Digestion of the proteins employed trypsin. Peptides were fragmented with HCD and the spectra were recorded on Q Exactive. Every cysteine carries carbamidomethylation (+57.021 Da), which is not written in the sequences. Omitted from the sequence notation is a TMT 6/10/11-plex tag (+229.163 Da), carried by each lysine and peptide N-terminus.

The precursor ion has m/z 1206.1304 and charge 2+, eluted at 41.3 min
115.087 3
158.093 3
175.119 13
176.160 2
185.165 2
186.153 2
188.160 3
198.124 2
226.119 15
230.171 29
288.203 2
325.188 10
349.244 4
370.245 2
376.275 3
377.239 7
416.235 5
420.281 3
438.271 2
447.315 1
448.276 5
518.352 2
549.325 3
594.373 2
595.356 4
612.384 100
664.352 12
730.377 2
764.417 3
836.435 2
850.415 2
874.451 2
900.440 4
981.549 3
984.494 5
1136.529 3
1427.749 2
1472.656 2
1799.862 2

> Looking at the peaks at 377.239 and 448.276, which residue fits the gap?
The separation is 71.037, consistent with alanine (A) at residue mass 71.037.

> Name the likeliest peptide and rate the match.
{"FATDGEGYKPCDPQVIR": "99%"}

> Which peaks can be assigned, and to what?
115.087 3 ?
158.093 3 y1-NH3
175.119 13 y1
176.160 2 ?
185.165 2 ?
186.153 2 ?
188.160 3 ?
198.124 2 internal PQ-CO
226.119 15 internal PQ
230.171 29 whole tag
288.203 2 y2
325.188 10 internal PQV
349.244 4 a1
370.245 2 y3-NH3
376.275 3 ?
377.239 7 b1
416.235 5 ?
420.281 3 a2
438.271 2 internal PQVI
447.315 1 ?
448.276 5 b2
518.352 2 ?
549.325 3 b3
594.373 2 ?
595.356 4 y5-NH3
612.384 100 y5
664.352 12 b4
730.377 2 internal KPCD
764.417 3 ?
836.435 2 ?
850.415 2 b6
874.451 2 y13 2+
900.440 4 b12 2+
981.549 3 ?
984.494 5 y8
1136.529 3 ?
1427.749 2 b9
1472.656 2 ?
1799.862 2 b12

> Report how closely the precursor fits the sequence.
The calculated m/z is 1206.1251, so the error is +4.4 ppm.

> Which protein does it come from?
Spectrin beta chain, non-erythrocytic 1 (Sptbn1, Q62261), residues 594 to 610.